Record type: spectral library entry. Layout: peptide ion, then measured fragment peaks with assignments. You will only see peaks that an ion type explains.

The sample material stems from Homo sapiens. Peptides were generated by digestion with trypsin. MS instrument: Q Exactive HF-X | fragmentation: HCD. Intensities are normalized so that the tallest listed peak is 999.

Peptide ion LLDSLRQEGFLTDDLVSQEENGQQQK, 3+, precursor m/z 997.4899
```
216.097 135 <SQ internal>
227.174 109 <b2>
258.143 128 <y2-NH3>
275.170 134 <y2>
332.108 299 <TDD internal>
385.218 128 <y3-H2O>
386.203 140 <y3-NH3>
403.231 140 <y3>
445.192 239 <LTDD internal>
485.284 78 <SLRQ internal>
580.304 102 <b10^2>
588.312 226 <y5>
687.369 102 <b12^2>
698.416 87 <b6>
702.353 279 <y6>
802.398 389 <b14^2>
814.361 98 <y7-NH3>
831.390 331 <y7>
943.415 92 <y8-NH3>
955.523 219 <b8>
960.437 391 <y8>
1012.532 117 <b9>
1071.466 132 <y9-NH3>
1080.563 112 <b19^2>
1088.495 171 <y9>
1157.508 87 <y10-H2O>
1158.491 207 <y10-NH3>
1159.605 392 <b10>
1175.525 999 <y10>
1257.561 88 <y11-NH3>
1272.685 326 <b11>
1274.593 326 <y11>
1422.696 125 <b25^2>
1488.747 106 <b13>
1603.780 256 <b14>
1716.857 149 <b15>
1815.936 193 <b16>
```
Match probability: 99%

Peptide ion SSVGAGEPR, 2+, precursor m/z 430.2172
```
60.045 46 <a1>
70.066 148 <Imm-P>
72.082 999 <Imm-V>
84.045 66 <Imm-E-H2O>
112.087 30 <Imm-R-NH3>
147.076 78 <a2>
175.072 85 <b2>
175.119 160 <y1>
228.134 100 <VGA internal>
255.144 39 <y2-NH3>
256.129 67 <b3-H2O>
272.171 123 <y2>
458.238 54 <y4>
529.275 61 <y5>
586.295 271 <y6>
685.365 43 <y7>
```
Match probability: 99%